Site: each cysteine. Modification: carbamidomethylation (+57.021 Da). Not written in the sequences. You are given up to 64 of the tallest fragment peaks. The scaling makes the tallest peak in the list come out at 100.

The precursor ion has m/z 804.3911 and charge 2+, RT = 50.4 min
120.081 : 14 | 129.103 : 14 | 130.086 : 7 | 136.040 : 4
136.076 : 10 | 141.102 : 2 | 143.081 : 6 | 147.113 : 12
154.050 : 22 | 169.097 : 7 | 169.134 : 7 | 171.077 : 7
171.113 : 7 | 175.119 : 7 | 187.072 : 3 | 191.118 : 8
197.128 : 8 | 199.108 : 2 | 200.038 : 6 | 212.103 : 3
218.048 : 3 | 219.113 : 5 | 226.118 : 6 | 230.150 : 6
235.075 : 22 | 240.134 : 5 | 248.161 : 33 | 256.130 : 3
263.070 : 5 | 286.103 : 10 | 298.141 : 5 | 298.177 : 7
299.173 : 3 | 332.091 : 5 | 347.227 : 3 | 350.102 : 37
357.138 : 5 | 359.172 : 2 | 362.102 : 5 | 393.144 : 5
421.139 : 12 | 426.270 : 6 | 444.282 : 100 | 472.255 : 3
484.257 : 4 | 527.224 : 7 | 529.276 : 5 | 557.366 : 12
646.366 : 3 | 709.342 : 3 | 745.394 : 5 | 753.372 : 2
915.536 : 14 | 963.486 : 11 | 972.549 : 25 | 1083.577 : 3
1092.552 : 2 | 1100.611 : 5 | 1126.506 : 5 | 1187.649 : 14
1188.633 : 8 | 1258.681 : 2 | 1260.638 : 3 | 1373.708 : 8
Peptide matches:
1. SM[Oxidation]DASQGPNFLPVTK, probability 99%
Modified residues: oxidation on M2; Theoretical neutral mass: 1606.7661 Da; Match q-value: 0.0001; Protein: GST N-terminal domain-containing protein (PANT1444_LOCUS16821, A0A7S0HRT5); Organism: Phaeocystis antarctica; Order not shown by the fragments: S1-M2, P8-F10
Peak identities: 120.081 F immonium; 129.103 y(1)-H2O; 130.086 y(1)-NH3; 147.113 y(1); 169.134 internal PV-CO; 171.077 b(2)-CH4SO; 187.072 internal DA; 197.128 internal PV; 212.103 internal PN; 230.150 y(2)-H2O; 235.075 b(2); 248.161 y(2); 263.070 internal M[Oxidation]D; 286.103 b(3)-CH4SO; 298.177 internal PVT; 332.091 b(3)-H2O; 347.227 y(3); 350.102 b(3); 357.138 b(4)-CH4SO; 359.172 internal PNF; 393.144 a(4); 421.139 b(4); 426.270 y(4)-H2O; 444.282 y(4); 472.255 internal PNFL; 557.366 y(5); 915.536 y(8); 972.549 y(9); 1083.577 y(10)-NH3; 1100.611 y(10); 1187.649 y(11); 1258.681 y(12); 1373.708 y(13)

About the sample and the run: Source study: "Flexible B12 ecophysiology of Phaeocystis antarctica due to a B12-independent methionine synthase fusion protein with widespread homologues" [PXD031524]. Sample origin: Phaeocystis antarctica. Enzyme used for proteolysis: trypsin. Mass spectrometer used: Q Exactive.